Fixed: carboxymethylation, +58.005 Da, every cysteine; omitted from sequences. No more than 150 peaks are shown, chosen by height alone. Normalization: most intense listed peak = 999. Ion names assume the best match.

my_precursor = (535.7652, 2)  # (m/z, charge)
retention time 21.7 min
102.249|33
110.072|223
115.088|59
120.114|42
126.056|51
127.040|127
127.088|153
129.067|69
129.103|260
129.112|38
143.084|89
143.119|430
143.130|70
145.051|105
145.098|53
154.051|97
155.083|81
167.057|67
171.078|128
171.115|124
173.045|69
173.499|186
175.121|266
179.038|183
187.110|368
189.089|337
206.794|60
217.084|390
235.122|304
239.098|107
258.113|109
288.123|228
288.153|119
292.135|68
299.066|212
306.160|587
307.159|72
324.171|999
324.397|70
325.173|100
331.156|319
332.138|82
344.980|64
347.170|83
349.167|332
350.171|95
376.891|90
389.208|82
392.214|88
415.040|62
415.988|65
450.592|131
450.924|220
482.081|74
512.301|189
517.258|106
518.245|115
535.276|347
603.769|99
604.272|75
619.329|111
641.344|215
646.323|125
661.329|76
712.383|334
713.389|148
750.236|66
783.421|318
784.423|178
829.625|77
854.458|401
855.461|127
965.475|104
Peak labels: 175.12 y1 | 512.30 y4 | 641.34 y5 | 712.38 y6 | 783.42 y7 | 392.21 y7 2+ | 854.46 y8 | 217.08 b2 | 288.12 b3 | 189.09 a2 | 110.07 H immonium | 713.39 y6 isotope | 784.42 y7 isotope | 855.46 y8 isotope
Leading candidate: SEAAAESHLR (confident)
Modified residues: none; Molecular formula: C43H71N15O17; Monoisotopic mass: 1069.5152 Da; Matched intensity: 28%; Bond coverage: 6 of 9; Order not fixed by the main ion series: S1-E2, S7-L9

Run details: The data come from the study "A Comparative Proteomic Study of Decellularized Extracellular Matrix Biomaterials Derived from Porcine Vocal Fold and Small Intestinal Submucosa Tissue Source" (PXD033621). Material from Sus scrofa was analysed. Sample conditions: material: small intestinal submucosa; treatment: decellularized (commercial). The sample was digested using trypsin. What were the spectra measured on? Orbitrap Fusion.